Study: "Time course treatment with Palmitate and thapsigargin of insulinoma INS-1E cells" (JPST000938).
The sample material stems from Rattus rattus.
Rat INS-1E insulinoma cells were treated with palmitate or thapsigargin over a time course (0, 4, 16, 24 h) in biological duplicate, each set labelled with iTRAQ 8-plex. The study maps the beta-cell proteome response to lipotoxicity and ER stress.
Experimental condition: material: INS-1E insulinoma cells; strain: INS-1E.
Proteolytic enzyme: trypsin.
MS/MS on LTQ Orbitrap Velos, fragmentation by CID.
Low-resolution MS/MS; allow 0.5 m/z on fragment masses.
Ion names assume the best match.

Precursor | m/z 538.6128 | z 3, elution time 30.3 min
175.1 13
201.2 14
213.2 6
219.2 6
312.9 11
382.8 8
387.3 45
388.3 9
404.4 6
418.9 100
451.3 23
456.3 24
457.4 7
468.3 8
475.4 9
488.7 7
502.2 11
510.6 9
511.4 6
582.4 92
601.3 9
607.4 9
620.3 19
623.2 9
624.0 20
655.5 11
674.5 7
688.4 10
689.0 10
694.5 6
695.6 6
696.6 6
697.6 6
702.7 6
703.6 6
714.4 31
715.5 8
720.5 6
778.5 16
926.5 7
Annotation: y1 +R at 175.1, y3 +M(ox)E at 451.3, y6 +LVD at 778.5, b1 +(itraq8)-Y at 468.3, b2^2 +R at 312.9, b4^2 +PD at 418.9, b5^2 +L at 475.4, b7^2 +VD at 582.4, b9^2 +M(ox)E at 720.5, b2-NH3 at 607.4
Candidate peptides:
1) (itraq8)-YRPDLVDM(ox)ER (0.99)
Modified residues: an iTRAQ 8-plex tag on the N-terminus and oxidation on M8; Chemical formula: C62[13C]7H112N19[15N]O22S; Monoisotopic mass: 1612.8186 Da; Error: -1.3 ppm; Explained intensity: 46%; Bonds covered: 6 of 9; Protein match: Microtubule-actin cross-linking factor 1 (Macf1, D3ZHV2); Position in protein: 236-245; Measured neutral mass: 1612.817 Da; Order taken from the database: P3-D4, V6-D7, M8-E9